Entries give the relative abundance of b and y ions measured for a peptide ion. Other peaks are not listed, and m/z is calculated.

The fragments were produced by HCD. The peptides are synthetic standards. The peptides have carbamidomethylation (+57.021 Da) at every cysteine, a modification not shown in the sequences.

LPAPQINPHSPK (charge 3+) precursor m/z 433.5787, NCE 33
1017.548:10 <y9>,
920.495:10 <y8>,
792.436:20 <y7>,
679.352:12 <y6>,
593.322:10 <y11++>,
565.309:30 <y5>,
544.796:12 <y10++>,
509.277:100 <y9++>,
507.293:16 <b5>,
460.751:5 <y8++>,
331.198:18 <y3>,
283.158:10 <y5++>,
282.181:6 <b3>,
244.166:22 <y2>,
211.144:20 <b2>,
147.113:39 <y1>

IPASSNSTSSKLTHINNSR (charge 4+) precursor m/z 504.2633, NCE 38
1256.671:8 <y11>,
1169.639:8 <y10>,
1082.607:8 <y9>,
954.512:58 <y8>,
902.451:10 <y17++>,
866.932:14 <y16++>,
841.427:99 <y7>,
823.416:23 <y15++>,
779.900:19 <y14++>,
740.380:74 <y6>,
722.879:31 <y13++>,
679.363:29 <y12++>,
628.839:50 <y11++>,
603.321:78 <y5>,
585.323:24 <y10++>,
578.291:3 <y16+++>,
570.288:2 <b6>,
549.280:2 <y15+++>,
541.807:16 <y9++>,
490.237:100 <y4>,
482.255:5 <y13+++>,
477.759:14 <y8++>,
453.244:3 <y12+++>,
421.217:20 <y7++>,
419.562:2 <y11+++>,
376.194:15 <y3>,
370.694:25 <y6++>,
302.164:2 <y5++>,
262.151:6 <y2>,
211.144:9 <b2>,
175.119:14 <y1>

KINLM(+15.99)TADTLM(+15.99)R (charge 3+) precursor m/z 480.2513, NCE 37
717.396:15 <b6>,
651.313:23 <y5>,
616.349:6 <b5>,
536.286:22 <y4>,
469.313:38 <b4>,
435.238:13 <y3>,
356.229:8 <b3>,
322.154:15 <y2>,
242.186:8 <b2>,
175.119:100 <y1>

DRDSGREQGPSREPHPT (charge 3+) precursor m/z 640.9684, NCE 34
852.893:27 <b15++>,
825.385:31 <y15++>,
767.871:43 <y14++>,
553.273:28 <y10++>,
472.713:19 <b8++>,
451.230:22 <y4>,
387.162:23 <b3>,
217.118:100 <y2>

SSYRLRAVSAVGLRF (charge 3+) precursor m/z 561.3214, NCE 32
749.430:42 <y7>,
680.888:35 <b13++>,
662.398:15 <y6>,
624.346:37 <b12++>,
595.836:19 <b11++>,
594.864:12 <y11++>,
591.361:27 <y5>,
546.301:16 <b10++>,
510.783:7 <b9++>,
492.293:39 <y4>,
382.214:17 <b6++>,
175.071:11 <b2>,
166.086:100 <y1>

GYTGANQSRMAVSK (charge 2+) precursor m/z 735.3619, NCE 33
1323.611:18 <b13>,
1249.632:32 <y12>,
1236.579:57 <b12>,
1148.584:45 <y11>,
1137.511:32 <b11>,
1091.563:21 <y10>,
1066.474:8 <b10>,
1020.526:47 <y9>,
935.433:10 <b9>,
906.483:15 <y8>,
778.424:24 <y7>,
706.851:10 <y13++>,
691.392:5 <y6>,
625.320:69 <y12++>,
574.796:29 <y11++>,
569.259:6 <b11++>,
546.285:6 <y10++>,
535.291:5 <y5>,
510.766:6 <y9++>,
468.220:6 <b9++>,
450.198:5 <b5>,
404.250:8 <y4>,
379.161:4 <b4>,
333.213:19 <y3>,
322.140:14 <b3>,
234.145:100 <y2>,
221.092:38 <b2>,
147.113:27 <y1>

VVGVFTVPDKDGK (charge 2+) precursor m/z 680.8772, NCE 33
1162.610:29 <y11>,
1157.620:3 <b11>,
1105.589:4 <y10>,
1006.520:53 <y9>,
859.452:29 <y8>,
758.404:17 <y7>,
702.419:2 <b7>,
659.336:100 <y6>,
631.343:7 <y12++>,
603.350:5 <b6>,
581.809:13 <y11++>,
562.283:3 <y5>,
553.298:3 <y10++>,
503.764:10 <y9++>,
447.256:21 <y4>,
355.234:14 <b4>,
319.161:17 <y3>,
256.166:75 <b3>,
204.134:18 <y2>,
199.144:40 <b2>,
147.113:11 <y1>

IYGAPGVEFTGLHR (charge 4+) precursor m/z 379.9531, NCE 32
730.399:8 <y6>,
583.331:18 <y5>,
482.283:29 <y4>,
425.262:31 <y3>,
405.213:19 <b4>,
334.176:73 <b3>,
312.178:67 <y2>,
277.155:25 <b2>,
241.645:6 <y4++>,
175.119:100 <y1>,
156.593:6 <y2++>

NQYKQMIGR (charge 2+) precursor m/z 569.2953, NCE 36
895.482:100 <y7>,
732.419:78 <y6>,
604.324:81 <y5>,
476.265:50 <y4>,
448.245:6 <y7++>,
406.172:4 <b3>,
366.713:11 <y6++>,
345.224:20 <y3>,
243.109:47 <b2>,
232.140:23 <y2>,
175.119:30 <y1>

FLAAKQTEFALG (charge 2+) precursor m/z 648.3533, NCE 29
1107.583:100 <b10>,
1036.546:39 <b9>,
1035.547:23 <y10>,
964.510:7 <y9>,
893.473:6 <y8>,
889.478:57 <b8>,
760.435:7 <b7>,
659.388:8 <b6>,
637.319:1 <y6>,
610.837:2 <b11++>,
554.295:23 <b10++>,
536.271:1 <y5>,
531.329:5 <b5>,
518.777:38 <b9++>,
518.277:1 <y10++>,
445.243:19 <b8++>,
407.229:5 <y4>,
403.234:10 <b4>,
332.197:27 <b3>,
261.160:64 <b2>,
260.160:8 <y3>,
189.123:83 <y2>

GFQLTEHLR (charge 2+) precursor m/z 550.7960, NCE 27
926.473:6 <b8>,
896.495:39 <y7>,
813.389:4 <b7>,
768.436:95 <y6>,
676.330:1 <b6>,
655.352:100 <y5>,
554.305:29 <y4>,
547.287:4 <b5>,
522.285:14 <y8++>,
448.751:43 <y7++>,
446.240:8 <b4>,
425.262:20 <y3>,
384.722:5 <y6++>,
333.156:55 <b3>,
328.180:2 <y5++>,
288.203:11 <y2>,
205.097:31 <b2>,
175.119:14 <y1>

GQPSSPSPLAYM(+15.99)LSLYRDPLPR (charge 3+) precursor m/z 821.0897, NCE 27
1138.591:100 <y20++>,
1095.549:5 <b20++>,
1090.064:26 <y19++>,
1085.526:10 <b11>,
1046.548:37 <y18++>,
1003.032:96 <y17++>,
954.506:10 <y16++>,
922.463:2 <b10>,
910.990:22 <y15++>,
862.464:3 <y14++>,
851.426:10 <b9>,
805.922:6 <y13++>,
770.403:6 <y12++>,
482.309:90 <y4>,
457.204:6 <b5>,
272.172:2 <y2>,
186.087:38 <b2>,
175.119:4 <y1>